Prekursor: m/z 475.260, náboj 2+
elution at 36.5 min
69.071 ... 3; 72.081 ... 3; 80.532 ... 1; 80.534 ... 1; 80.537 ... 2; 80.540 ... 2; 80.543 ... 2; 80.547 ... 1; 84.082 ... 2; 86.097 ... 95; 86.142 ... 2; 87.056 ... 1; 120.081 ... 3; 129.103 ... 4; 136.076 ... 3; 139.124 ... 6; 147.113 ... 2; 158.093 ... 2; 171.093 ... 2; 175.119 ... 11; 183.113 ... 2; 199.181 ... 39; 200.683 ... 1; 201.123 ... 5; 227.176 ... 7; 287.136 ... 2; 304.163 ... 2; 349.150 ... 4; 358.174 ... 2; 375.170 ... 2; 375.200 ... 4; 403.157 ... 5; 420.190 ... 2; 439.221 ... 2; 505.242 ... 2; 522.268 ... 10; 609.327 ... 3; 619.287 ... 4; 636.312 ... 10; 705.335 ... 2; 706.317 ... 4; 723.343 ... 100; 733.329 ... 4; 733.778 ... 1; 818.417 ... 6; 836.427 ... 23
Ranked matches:
* ILSNFAER (prob. 0.99)
Elemental formula: C42H68N12O13
Intensity explained: 87%
Bond coverage: 7 of 7
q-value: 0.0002
From protein: Large ribosomal subunit protein uL4 (rplD, A0A0B7H216)
Residues: 141-148
Measured neutral mass: 948.505 Da
Order not shown by the fragments: none
Annotation:
175.12,y1
304.16,y2
375.20,y3
522.27,y4
636.31,y5
723.34,y6
836.43,y7
227.18,b2
158.09,y1-17
287.14,y2-17
358.17,y3-17
505.24,y4-17
619.29,y5-17
705.34,y6-18
706.32,y6-17
818.42,y7-18
199.18,a2
183.11,int(LS-18)
201.12,int(LS)
349.15,int(SNF)
420.19,int(SNFA)
86.10,L/I immonium
87.06,N immonium
120.08,F immonium

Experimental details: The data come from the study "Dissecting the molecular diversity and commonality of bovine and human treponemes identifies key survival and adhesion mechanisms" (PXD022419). Recorded for this sample: organism: Treponema phagedenis; material: cell pellet. Cleaved with trypsin. Spectra were acquired on Q Exactive.